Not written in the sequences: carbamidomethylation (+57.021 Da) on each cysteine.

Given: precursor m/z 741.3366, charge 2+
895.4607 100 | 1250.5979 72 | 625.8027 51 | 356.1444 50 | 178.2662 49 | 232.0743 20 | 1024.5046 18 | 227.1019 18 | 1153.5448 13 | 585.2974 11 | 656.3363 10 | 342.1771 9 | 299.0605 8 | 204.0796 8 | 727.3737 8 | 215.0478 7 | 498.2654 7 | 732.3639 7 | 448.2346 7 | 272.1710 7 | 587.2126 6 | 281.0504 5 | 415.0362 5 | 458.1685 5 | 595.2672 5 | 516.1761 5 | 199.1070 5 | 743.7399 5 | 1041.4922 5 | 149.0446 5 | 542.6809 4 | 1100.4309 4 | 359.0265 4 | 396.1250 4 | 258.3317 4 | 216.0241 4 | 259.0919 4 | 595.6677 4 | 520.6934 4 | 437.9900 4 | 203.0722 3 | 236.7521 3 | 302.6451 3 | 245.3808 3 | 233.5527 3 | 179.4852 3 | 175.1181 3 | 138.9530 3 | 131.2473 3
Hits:
1) ACPEEPAAASPEPR 99%
Modifications: only the fixed ones
Formula: C61H96N18O23S
Intensity explained: 72%
Bonds covered: 10 of 13
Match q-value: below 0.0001
Assignments:
175.1181	y1
199.1070	PE-CO internal
204.0796	a2
227.1019	PE internal
232.0743	b2
259.0919	EE internal
272.1710	y2
356.1444	PEE internal
448.2346	y9^2+
458.1685	b4
498.2654	y4
516.1761	CPEE internal
585.2974	y5
587.2126	b5
595.2672	PEEPAA internal
625.8027	y12^2+
656.3363	y6
727.3737	y7
895.4607	y9
1024.5046	y10
1153.5448	y11
1250.5979	y12

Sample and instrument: Baboons were injected in the striatum with small or large alpha-synuclein proteopathic seeds purified from Parkinson's disease brains to study prion-like spreading in primates. Proteomics of the putamen (local) and entorhinal cortex (distant) was performed to assess temporal and spatial responses to seed injection. Putamen and entorhinal cortex patches lysed in RIPA; 5 µg protein short SDS-PAGE, in-gel trypsin digestion, peptide extraction; label-free LC-MS/MS on Orbitrap Fusion Lumos. Sample conditions: organism: Papio (baboon). The enzyme used for digestion was trypsin. Setup: Orbitrap Fusion Lumos, HCD.